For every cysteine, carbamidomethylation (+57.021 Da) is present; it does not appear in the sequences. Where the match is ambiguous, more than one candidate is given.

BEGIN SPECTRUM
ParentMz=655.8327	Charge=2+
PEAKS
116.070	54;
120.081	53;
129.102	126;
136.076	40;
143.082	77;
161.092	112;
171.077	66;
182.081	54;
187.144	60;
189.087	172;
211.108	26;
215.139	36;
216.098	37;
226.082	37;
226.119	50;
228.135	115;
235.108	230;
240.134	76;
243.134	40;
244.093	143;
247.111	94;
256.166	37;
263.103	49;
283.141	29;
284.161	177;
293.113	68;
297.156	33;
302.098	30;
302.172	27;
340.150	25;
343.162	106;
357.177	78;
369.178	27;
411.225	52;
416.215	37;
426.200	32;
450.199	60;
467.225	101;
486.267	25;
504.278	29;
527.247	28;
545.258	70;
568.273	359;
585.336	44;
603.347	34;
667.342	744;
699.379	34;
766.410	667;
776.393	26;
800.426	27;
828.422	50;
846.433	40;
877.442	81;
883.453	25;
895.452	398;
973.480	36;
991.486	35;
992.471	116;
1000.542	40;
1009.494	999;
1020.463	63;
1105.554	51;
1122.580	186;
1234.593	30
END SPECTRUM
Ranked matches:
- STINEVVTREY (very strong, 99%)
Modified residues: none; Molecular formula: C56H91N15O21; Monoisotopic mass: 1309.6514 Da; Error: -0.4 ppm; Matched intensity: 77%; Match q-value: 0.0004; Source protein: Large ribosomal subunit protein eL31 (rpl-31, Q9U332); Peptide ends: one end was not made by the enzyme; Residues the ladder does not order: S1-T2
Annotation:
136.076 → imm Y
161.092 → a2
171.077 → b2-H2O
182.081 → y1
187.144 → internal TI-CO
189.087 → b2
215.139 → internal TI
216.098 → internal NE-CO
226.082 → internal NE-H2O
228.135 → internal IN
244.093 → internal NE
284.161 → b3-H2O
293.113 → y2-H2O
302.172 → b3
343.162 → internal NEV
357.177 → internal INE
416.215 → b4
450.199 → y3-NH3
467.225 → y3
486.267 → internal VTRE
527.247 → b5-H2O
545.258 → b5
568.273 → y4
667.342 → y5
766.410 → y6
877.442 → y7-H2O
895.452 → y7
991.486 → y8-H2O
992.471 → y8-NH3
1000.542 → b9
1009.494 → y8
1105.554 → y9-NH3
1122.580 → y9

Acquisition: Sample species: Caenorhabditis elegans. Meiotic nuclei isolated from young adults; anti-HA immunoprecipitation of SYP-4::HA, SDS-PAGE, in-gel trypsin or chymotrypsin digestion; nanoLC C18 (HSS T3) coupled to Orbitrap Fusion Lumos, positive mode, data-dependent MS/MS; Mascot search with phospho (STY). Sample details: strain: syp-4::ha(ie29); gfp::cosa-1(meIs8); genotype: HA-tagged SYP-4, GFP-tagged COSA-1; material: meiotic nuclei from germline; time: young adult (48 hours after L1); medium: peptone-enriched nematode growth medium with E. coli OP50; treatment: bait: anti-HA antibody (SYP-4::HA); extract: anti-HA immunoprecipitation, in-gel digestion. The proteins had been digested by chymotrypsin.